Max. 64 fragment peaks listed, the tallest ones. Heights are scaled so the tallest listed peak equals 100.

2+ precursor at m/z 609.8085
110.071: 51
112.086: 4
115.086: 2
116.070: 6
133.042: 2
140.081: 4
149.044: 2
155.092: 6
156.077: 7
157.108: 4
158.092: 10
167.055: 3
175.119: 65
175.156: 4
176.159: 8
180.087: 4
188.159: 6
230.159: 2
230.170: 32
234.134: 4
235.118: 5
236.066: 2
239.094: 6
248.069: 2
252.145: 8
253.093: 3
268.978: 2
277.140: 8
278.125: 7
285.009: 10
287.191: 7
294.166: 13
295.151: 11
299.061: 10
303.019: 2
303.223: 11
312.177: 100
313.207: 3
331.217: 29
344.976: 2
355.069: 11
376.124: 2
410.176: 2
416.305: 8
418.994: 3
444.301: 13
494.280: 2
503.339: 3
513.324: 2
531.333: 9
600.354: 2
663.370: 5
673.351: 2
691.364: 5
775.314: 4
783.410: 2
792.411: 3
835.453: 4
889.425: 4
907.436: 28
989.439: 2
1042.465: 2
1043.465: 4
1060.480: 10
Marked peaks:
175.119 y_1
312.177 y_2
775.314 y_6
331.217 b_1
444.301 b_2
531.333 b_3
691.364 b_4
792.411 b_5
907.436 b_6
157.108 y_1-H2O
158.092 y_1-NH3
294.166 y_2-H2O
295.151 y_2-NH3
410.176 y_3-NH3
513.324 b_3-H2O
673.351 b_4-H2O
889.425 b_6-H2O
303.223 a_1
416.305 a_2
503.339 a_3
663.370 a_4
248.069 int SC[+57.0215]
253.093 int DH
110.071 imm. H
112.086 imm. R-NH3
133.042 imm. C(cam)
230.170 cleaved tag
Assignment: [+229.1629]-TISC[+57.0215]TDHR
Estimated confidence: 99%
Modifications: a TMT 6/10/11-plex tag on the N-terminus and carbamidomethylation on C4 | Chemical formula: C46[13C]4H84N15[15N]O17S | Precursor error: -0.1 ppm | Matched intensity: 71% | Backbone bonds with an ion: 7 of 7 | Precursor neutral mass: 1217.602 Da | Order taken from the database: none

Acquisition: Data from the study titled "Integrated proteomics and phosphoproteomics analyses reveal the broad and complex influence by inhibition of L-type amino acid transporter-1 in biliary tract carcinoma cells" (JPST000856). Taxonomy: Homo sapiens. Recorded for this sample: strain: KKU-100; material: biliary tract cancer cells; extract: whole proteome. Protease for the digest: trypsin. Spectra were acquired on Q Exactive.